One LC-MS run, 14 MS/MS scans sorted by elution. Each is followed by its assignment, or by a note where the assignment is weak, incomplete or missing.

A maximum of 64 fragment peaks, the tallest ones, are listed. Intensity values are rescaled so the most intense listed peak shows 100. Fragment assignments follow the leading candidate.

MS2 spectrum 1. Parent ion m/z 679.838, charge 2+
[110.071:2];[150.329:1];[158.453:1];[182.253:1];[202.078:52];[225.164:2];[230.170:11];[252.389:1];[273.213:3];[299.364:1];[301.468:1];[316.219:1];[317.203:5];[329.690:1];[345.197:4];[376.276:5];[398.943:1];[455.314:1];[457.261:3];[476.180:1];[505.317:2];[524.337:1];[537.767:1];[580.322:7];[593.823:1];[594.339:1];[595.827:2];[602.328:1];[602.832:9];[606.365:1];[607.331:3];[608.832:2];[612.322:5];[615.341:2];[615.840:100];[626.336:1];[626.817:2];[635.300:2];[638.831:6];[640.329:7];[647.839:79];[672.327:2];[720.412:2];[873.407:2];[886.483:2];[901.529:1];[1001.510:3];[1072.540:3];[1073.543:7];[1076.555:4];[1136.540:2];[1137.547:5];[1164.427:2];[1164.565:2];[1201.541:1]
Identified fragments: {"376.28": "y1 +K(tmt)", "505.32": "y2 +E", "606.37": "y3 +T", "720.41": "y4 +N", "345.20": "b1 +(tmt)-D", "317.20": "a1", "647.84": "prec-64^2", "230.17": "whole tag"}
Call: (tmt)-DM(ox)M(ox)NTEK(tmt) 0.80

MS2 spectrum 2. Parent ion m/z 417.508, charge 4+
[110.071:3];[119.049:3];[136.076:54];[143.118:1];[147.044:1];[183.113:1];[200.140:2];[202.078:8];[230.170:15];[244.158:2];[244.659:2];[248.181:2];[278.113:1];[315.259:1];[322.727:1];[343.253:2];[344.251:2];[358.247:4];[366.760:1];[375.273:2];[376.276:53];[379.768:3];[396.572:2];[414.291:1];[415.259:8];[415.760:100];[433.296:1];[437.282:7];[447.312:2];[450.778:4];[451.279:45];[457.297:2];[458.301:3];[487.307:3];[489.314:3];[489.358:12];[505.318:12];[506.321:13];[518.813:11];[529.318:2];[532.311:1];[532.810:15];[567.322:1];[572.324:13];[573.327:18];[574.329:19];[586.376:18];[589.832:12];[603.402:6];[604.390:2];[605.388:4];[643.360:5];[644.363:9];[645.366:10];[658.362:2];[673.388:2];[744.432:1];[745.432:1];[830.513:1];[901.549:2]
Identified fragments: {"376.28": "y1 +K(tmt)", "489.36": "y2 +L", "603.40": "y3 +N", "322.73": "b2^2 +(tmt)-K(tmt)G", "358.25": "b3^2 +A", "830.51": "b4 +D", "415.76": "b4^2", "901.55": "b5 +A", "451.28": "b5^2", "532.81": "b6^2 +Y", "589.83": "b7^2 +N", "586.38": "y3-17", "278.11": "int. YN", "136.08": "imm(Y)", "230.17": "whole tag"}
Call: (tmt)-K(tmt)GADAYNLK(tmt) 0.95

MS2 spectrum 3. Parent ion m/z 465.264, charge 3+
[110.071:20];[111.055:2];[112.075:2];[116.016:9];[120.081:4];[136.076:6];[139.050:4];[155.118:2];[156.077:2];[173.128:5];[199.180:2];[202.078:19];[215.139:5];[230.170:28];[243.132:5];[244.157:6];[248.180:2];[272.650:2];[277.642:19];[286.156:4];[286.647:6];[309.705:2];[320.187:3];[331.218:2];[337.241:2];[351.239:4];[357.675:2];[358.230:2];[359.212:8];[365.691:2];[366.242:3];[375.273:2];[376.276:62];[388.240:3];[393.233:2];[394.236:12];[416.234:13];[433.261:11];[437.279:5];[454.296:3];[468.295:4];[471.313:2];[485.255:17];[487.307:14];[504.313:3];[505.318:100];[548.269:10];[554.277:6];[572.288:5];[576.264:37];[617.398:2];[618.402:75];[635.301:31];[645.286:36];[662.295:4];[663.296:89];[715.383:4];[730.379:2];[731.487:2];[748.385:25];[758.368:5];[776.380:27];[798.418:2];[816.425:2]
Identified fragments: {"376.28": "y1 +K(tmt)", "505.32": "y2 +E", "618.40": "y3 +I", "309.71": "y3^2", "731.49": "y4 +I", "359.21": "b1 +(tmt)-E", "416.23": "b2 +G", "576.26": "b3 +C(cam)", "663.30": "b4 +S", "776.38": "b5 +I", "487.31": "y2-18", "244.16": "y2-18^2", "645.29": "b4-18", "758.37": "b5-18", "331.22": "a1", "388.24": "a2", "548.27": "a3", "635.30": "a4", "748.39": "a5", "215.14": "int. IE-28", "243.13": "int. IE", "230.17": "whole tag"}
Call: (tmt)-EGC(cam)SIIEK(tmt) 0.98

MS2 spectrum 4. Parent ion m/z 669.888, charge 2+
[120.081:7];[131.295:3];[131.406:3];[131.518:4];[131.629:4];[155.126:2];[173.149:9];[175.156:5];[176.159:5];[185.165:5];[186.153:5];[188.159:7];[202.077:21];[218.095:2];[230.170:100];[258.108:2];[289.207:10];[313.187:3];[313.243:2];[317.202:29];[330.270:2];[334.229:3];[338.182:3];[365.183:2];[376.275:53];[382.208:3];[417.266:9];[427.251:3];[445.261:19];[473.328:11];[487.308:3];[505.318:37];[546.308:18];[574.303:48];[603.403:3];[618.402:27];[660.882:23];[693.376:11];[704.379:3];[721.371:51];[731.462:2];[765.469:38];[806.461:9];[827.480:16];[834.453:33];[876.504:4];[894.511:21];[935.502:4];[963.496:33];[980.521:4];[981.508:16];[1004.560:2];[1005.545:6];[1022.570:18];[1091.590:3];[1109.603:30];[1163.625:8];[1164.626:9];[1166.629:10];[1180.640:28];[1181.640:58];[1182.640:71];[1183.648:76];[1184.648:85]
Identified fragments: {"376.28": "y1 +K(tmt)", "505.32": "y2 +E", "618.40": "y3 +I", "765.47": "y4 +F", "894.51": "y5 +E", "1022.57": "y6 +Q", "317.20": "b1 +(tmt)-S", "445.26": "b2 +Q", "574.30": "b3 +E", "721.37": "b4 +F", "834.45": "b5 +I", "963.50": "b6 +E", "487.31": "y2-18", "876.50": "y5-18", "1004.56": "y6-18", "1005.55": "y6-17", "427.25": "b2-18", "289.21": "a1", "417.27": "a2", "546.31": "a3", "693.38": "a4", "806.46": "a5", "935.50": "a6", "660.88": "prec-18^2", "258.11": "int. QE", "120.08": "imm(F)", "230.17": "whole tag"}
Call: (tmt)-SQEFIEK(tmt) 0.95

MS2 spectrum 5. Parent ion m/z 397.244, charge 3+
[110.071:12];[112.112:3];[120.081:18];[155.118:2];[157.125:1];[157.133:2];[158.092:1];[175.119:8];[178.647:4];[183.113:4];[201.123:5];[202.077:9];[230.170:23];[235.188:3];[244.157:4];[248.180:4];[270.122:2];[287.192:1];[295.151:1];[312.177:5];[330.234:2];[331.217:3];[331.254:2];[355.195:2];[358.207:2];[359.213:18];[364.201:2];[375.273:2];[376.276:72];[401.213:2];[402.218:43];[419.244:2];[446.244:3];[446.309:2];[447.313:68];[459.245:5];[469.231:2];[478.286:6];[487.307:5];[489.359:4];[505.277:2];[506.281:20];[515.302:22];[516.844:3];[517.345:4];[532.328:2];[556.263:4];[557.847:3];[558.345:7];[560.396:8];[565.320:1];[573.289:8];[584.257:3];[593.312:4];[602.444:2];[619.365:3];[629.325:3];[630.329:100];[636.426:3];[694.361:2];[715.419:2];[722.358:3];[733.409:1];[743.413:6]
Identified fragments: {"376.28": "y1 +K(tmt)", "447.31": "y2 +A", "560.40": "y3 +L", "287.19": "b1 +(tmt)-G", "402.22": "b2 +D", "515.30": "b3 +I", "630.33": "b4 +D", "743.41": "b5 +L", "487.31": "a3", "715.42": "a5", "230.17": "whole tag"}
Call: (tmt)-GDIDLAK(tmt) 0.90

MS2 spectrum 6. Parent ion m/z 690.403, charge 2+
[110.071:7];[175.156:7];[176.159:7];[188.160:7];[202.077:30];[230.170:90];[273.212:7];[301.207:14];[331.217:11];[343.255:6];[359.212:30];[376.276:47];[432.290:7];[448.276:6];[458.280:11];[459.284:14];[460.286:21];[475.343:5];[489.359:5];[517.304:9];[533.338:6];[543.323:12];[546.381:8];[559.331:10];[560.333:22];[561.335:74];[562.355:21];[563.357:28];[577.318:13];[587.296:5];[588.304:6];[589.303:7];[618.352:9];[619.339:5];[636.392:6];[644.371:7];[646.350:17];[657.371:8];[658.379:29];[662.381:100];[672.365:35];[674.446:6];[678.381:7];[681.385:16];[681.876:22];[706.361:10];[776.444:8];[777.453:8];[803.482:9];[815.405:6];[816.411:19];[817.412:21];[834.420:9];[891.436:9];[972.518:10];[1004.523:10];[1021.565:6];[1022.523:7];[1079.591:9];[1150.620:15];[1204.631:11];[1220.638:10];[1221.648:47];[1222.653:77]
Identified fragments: {"376.28": "y1 +K(tmt)", "489.36": "y2 +L", "546.38": "y3 +G", "803.48": "y5 +EQ", "1079.59": "y7 +FE", "301.21": "b1 +(tmt)-A", "448.28": "b2 +F", "577.32": "b3 +E", "706.36": "b4 +E", "834.42": "b5 +Q", "891.44": "b6 +G", "1004.52": "b7 +L", "816.41": "b5-18", "273.21": "a1", "230.17": "whole tag"}
Call: (tmt)-AFEEQGLK(tmt) 0.90

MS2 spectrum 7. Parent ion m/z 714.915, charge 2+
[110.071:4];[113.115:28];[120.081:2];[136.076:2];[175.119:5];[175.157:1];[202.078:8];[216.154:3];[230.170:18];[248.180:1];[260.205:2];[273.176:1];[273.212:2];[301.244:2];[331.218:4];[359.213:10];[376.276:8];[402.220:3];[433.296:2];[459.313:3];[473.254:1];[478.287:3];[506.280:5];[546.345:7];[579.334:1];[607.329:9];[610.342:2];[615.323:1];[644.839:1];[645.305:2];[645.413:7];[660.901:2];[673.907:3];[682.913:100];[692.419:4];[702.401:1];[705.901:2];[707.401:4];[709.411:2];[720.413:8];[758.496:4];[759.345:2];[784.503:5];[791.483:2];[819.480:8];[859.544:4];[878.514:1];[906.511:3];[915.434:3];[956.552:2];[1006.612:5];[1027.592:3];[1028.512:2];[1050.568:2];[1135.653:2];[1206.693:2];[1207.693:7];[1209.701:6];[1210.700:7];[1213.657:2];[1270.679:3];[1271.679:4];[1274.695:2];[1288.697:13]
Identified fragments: {"376.28": "y1 +K(tmt)", "610.34": "y3 +SM(ox)", "709.41": "y4 +V", "359.21": "b1 +(tmt)-E", "506.28": "b2 +F", "607.33": "b3 +T", "720.41": "b4 +I", "819.48": "b5 +V", "906.51": "b6 +S", "459.31": "y2-64", "546.35": "y3-64", "645.41": "y4-64", "758.50": "y5-64", "859.54": "y6-64", "1006.61": "y7-64", "702.40": "b4-18", "331.22": "a1", "478.29": "a2", "579.33": "a3", "692.42": "a4", "791.48": "a5", "878.51": "a6", "682.91": "prec-64^2", "705.90": "prec-18^2", "120.08": "imm(F)", "230.17": "whole tag"}
Call: (tmt)-EFTIVSM(ox)K(tmt) 0.90

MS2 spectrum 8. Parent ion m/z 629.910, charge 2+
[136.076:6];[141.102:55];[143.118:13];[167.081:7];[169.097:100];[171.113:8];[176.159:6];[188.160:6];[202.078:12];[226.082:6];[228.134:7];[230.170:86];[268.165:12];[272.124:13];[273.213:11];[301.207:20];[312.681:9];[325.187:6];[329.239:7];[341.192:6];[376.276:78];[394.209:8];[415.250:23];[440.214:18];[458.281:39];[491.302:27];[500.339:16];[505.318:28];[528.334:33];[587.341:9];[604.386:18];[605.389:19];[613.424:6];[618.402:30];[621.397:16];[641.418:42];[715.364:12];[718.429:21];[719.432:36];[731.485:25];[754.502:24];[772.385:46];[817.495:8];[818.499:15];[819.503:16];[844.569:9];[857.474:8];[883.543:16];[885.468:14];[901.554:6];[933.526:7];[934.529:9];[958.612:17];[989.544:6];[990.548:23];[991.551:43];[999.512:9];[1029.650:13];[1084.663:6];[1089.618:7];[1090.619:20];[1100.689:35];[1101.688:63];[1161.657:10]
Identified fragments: {"376.28": "y1 +K(tmt)", "505.32": "y2 +E", "618.40": "y3 +L", "731.49": "y4 +L", "844.57": "y5 +L", "958.61": "y6 +N", "301.21": "b1 +(tmt)-A", "415.25": "b2 +N", "528.33": "b3 +L", "641.42": "b4 +L", "754.50": "b5 +L", "883.54": "b6 +E", "273.21": "a1", "500.34": "a3", "613.42": "a4", "621.40": "prec-17^2", "230.17": "whole tag"}
Call: (tmt)-ANLLLEK(tmt) 0.75 or (tmt)-ANLLIEK(tmt) 0.15
Leucine and isoleucine cannot be told apart here.

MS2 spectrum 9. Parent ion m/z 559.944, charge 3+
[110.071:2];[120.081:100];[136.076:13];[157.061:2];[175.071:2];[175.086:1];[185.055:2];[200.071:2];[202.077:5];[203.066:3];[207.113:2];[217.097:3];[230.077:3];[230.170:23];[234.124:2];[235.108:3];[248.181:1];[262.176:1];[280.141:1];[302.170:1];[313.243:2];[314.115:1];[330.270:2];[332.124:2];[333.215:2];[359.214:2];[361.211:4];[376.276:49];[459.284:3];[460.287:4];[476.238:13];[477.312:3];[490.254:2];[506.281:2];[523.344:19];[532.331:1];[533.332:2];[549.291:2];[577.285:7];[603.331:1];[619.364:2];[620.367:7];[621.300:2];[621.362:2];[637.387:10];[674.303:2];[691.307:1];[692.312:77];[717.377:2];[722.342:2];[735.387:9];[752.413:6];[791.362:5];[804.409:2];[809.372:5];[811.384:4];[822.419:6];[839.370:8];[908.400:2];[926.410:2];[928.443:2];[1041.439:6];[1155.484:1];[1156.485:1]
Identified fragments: {"376.28": "y1 +K(tmt)", "523.34": "y2 +F", "262.18": "y2^2", "637.39": "y3 +N", "752.41": "y4 +D", "361.21": "b1 +(tmt)-M", "476.24": "b2 +D", "577.29": "b3 +T", "692.31": "b4 +D", "926.41": "b6 +FS", "1041.44": "b7 +D", "1155.48": "b8 +N", "620.37": "y3-17", "735.39": "y4-17", "822.42": "y5-17", "674.30": "b4-18", "908.40": "b6-18", "333.22": "a1", "549.29": "a3", "175.07": "int. SD-28", "185.06": "int. SD-18", "203.07": "int. SD", "207.11": "int. FS-28", "217.10": "int. FS-18", "230.08": "int. DN", "235.11": "int. FS", "120.08": "imm(F)", "230.17": "whole tag", "1156.49": "b8 13C"}
Call: (tmt)-MDTDFSDNFK(tmt) 0.99

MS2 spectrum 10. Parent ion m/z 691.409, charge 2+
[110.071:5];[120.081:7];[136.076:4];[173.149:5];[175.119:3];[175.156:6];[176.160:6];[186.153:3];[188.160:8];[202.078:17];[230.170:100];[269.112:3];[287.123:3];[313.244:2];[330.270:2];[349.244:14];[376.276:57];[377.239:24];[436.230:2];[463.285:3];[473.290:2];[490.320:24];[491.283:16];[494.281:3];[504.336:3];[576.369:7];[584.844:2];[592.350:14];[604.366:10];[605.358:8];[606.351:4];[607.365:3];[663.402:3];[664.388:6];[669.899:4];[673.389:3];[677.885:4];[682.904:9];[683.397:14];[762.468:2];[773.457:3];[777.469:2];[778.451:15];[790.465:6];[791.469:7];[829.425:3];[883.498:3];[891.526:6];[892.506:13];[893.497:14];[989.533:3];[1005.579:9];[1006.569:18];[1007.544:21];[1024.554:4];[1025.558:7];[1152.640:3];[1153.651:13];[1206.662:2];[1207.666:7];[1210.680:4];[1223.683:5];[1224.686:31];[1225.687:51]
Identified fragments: {"376.28": "y1 +K(tmt)", "592.35": "y3 +TD", "778.45": "y5 +SV", "1005.58": "y7 +NL", "377.24": "b1 +(tmt)-F", "491.28": "b2 +N", "604.37": "b3 +L", "790.47": "b5 +SV", "473.29": "y2-18", "673.39": "b4-18", "349.24": "a1", "463.29": "a2", "576.37": "a3", "762.47": "a5", "120.08": "imm(F)", "230.17": "whole tag"}
Call: (tmt)-FNLSVTDK(tmt) 0.75

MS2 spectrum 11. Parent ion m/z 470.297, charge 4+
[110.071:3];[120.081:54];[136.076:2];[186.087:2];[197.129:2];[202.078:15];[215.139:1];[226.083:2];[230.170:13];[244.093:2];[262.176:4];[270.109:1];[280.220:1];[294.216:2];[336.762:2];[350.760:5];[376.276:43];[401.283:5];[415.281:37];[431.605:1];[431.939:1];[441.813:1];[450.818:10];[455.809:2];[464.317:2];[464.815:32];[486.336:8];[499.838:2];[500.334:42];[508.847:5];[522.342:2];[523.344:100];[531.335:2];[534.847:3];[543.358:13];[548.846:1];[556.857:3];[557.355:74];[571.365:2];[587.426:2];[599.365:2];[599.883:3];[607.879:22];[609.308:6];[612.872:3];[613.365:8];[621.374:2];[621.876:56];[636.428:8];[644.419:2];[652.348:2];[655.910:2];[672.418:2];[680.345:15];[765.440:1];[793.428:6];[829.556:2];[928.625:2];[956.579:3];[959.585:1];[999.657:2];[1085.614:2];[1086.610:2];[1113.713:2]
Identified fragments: {"376.28": "y1 +K(tmt)", "523.34": "y2 +F", "262.18": "y2^2", "636.43": "y3 +I", "587.43": "b1 +(tmt)-K(tmt)", "294.22": "b1^2", "350.76": "b2^2 +I", "829.56": "b3 +E", "415.28": "b3^2", "928.63": "b4 +V", "464.82": "b4^2", "999.66": "b5 +A", "500.33": "b5^2", "1113.71": "b6 +N", "557.36": "b6^2", "621.88": "b7^2 +E", "455.81": "b4-18^2", "548.85": "b6-17^2", "612.87": "b7-18^2", "613.37": "b7-17^2", "186.09": "int. AN", "226.08": "int. NE-18", "244.09": "int. NE", "120.08": "imm(F)", "230.17": "whole tag"}
Call: (tmt)-K(tmt)IEVANEIFK(tmt) 0.95

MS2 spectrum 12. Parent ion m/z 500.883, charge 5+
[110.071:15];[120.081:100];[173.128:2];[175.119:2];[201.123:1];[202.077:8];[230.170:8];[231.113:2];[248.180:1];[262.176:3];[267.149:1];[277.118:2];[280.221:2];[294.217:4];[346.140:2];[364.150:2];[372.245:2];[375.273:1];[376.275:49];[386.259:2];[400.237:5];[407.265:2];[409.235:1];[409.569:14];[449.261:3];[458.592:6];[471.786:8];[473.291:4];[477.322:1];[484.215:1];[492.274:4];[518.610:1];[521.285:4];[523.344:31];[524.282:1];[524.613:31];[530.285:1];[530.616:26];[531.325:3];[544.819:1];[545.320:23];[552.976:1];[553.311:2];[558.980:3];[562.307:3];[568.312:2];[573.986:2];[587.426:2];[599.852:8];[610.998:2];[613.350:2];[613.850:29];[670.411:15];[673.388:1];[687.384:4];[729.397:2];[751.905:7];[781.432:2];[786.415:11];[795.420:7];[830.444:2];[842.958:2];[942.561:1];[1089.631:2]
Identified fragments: {"376.28": "y1 +K(tmt)", "523.34": "y2 +F", "262.18": "y2^2", "670.41": "y3 +F", "587.43": "b1 +(tmt)-K(tmt)", "294.22": "b1^2", "407.27": "b3^2 +PE", "942.56": "b4 +E", "471.79": "b4^2", "1089.63": "b5 +F", "545.32": "b5^2", "613.85": "b6^2 +H", "409.57": "b6^3", "687.38": "b7^2 +F", "458.59": "b7^3", "751.91": "b8^2 +E", "795.42": "b9^2 +S", "530.62": "b9^3", "568.31": "b10^3 +I", "611.00": "b11^3 +Q", "786.42": "b9-18^2", "842.96": "b10-18^2", "173.13": "int. SI-28", "201.12": "int. SI", "277.12": "int. EF", "346.14": "int. FES-18", "364.15": "int. FES", "110.07": "imm(H)", "120.08": "imm(F)", "230.17": "whole tag"}
Call: (tmt)-K(tmt)PEEFHFESIQFFK(tmt) 0.99

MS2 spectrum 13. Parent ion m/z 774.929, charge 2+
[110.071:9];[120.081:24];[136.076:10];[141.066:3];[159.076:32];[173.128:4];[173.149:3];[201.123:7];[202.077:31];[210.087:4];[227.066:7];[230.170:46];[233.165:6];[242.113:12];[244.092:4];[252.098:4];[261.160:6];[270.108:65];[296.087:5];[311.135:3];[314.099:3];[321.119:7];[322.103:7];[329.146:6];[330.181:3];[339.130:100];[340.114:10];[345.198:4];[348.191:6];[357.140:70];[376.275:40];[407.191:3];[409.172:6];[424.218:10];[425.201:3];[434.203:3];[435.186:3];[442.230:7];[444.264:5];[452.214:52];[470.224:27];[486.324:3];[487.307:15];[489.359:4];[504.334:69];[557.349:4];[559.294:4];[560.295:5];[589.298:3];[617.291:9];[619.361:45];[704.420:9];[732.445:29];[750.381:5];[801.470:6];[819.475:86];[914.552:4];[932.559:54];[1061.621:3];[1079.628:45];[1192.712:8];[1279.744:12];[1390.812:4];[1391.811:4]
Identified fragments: no assignments
Call: no confident match

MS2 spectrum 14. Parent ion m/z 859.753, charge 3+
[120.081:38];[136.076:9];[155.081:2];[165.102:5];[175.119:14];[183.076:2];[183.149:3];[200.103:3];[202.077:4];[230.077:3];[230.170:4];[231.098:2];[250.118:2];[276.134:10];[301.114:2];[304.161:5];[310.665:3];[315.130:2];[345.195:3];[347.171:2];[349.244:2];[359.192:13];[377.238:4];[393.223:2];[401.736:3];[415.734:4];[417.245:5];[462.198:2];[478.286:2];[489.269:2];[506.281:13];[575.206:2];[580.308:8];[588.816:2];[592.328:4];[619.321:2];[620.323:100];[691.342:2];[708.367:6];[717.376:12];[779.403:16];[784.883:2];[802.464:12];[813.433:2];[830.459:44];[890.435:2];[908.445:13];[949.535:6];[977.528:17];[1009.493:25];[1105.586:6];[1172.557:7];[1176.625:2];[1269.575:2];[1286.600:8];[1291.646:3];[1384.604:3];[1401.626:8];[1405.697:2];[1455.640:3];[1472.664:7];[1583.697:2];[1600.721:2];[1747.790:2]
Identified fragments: {"175.12": "y1 +R", "304.16": "y2 +E", "417.25": "y3 +L", "580.31": "y4 +Y", "708.37": "y5 +Q", "779.40": "y6 +A", "908.45": "y7 +E", "1009.49": "y8 +T", "1172.56": "y9 +Y", "1286.60": "y10 +N", "377.24": "b1 +(tmt)-F", "506.28": "b2 +E", "620.32": "b3 +N", "717.38": "b4 +P", "1291.65": "b9", "1405.70": "b10 +N", "691.34": "y5-17", "890.44": "y7-18", "1269.58": "y10-17", "349.24": "a1", "478.29": "a2", "592.33": "a3", "200.10": "int. AQ", "231.10": "int. TE", "276.13": "int. FQ", "347.17": "int. AFQ", "120.08": "imm(F)", "136.08": "imm(Y)", "230.17": "whole tag"}
Call: (tmt)-FENPAFQVENYTEAQYLER 0.99

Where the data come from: The sample analysed here came from Chryseobacterium sp. P567. Sample conditions: strain: WX1; material: cells; time: 24 h; medium: doxycycline degradation medium. The proteins underwent trypsin digestion. The mass spectrometer used was Orbitrap Exploris 480, with HCD as the fragmentation method.